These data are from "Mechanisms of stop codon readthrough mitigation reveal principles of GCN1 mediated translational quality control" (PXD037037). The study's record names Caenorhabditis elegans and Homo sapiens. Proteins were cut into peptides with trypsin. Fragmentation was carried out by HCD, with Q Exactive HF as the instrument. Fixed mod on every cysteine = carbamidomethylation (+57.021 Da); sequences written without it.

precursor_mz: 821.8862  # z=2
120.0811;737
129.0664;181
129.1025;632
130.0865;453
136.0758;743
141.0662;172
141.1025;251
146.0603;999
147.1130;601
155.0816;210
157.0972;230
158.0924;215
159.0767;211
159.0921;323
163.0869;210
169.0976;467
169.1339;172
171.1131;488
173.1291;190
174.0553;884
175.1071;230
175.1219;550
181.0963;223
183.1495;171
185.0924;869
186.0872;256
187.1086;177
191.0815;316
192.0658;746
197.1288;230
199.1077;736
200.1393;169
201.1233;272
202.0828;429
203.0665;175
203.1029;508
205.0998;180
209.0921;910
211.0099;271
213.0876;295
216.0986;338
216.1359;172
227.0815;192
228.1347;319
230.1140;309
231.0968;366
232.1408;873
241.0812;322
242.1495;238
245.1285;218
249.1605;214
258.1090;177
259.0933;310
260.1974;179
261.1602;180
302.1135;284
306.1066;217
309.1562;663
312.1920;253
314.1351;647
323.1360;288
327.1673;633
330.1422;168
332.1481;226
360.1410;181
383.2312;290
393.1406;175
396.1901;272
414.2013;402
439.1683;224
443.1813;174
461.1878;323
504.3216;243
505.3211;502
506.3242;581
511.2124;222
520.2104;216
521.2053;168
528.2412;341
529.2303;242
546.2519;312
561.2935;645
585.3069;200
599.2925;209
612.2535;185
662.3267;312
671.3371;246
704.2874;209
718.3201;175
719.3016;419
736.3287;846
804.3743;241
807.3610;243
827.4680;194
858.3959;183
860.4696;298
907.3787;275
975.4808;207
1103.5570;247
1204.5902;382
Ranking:
  WDHTQDWLTIDGR (good)
Molecular formula: C73H103N21O23; Theoretical neutral mass: 1641.7536 Da; Precursor mass error: +2.6 ppm; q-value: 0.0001; Source protein: Fatty acid synthase (fasn-1, P91871); Location: 881-893; Species: Caenorhabditis elegans; Neutral mass: 1641.758 Da; Order not shown by the fragments: W1-D2, W7-L8, T9-D11
Assigned peaks:
- y2, 232.14
- y5, 561.29
- y1, 175.12
- y10, 1204.59
- imm W, 159.09
- y11-H2O 2+, 662.33
- y7, 860.47
- b2, 302.11
- y9, 1103.56
- y11 2+, 671.34
- b3, 439.17
- y1-NH3, 158.09
- y8, 975.48
- y3-NH3, 330.14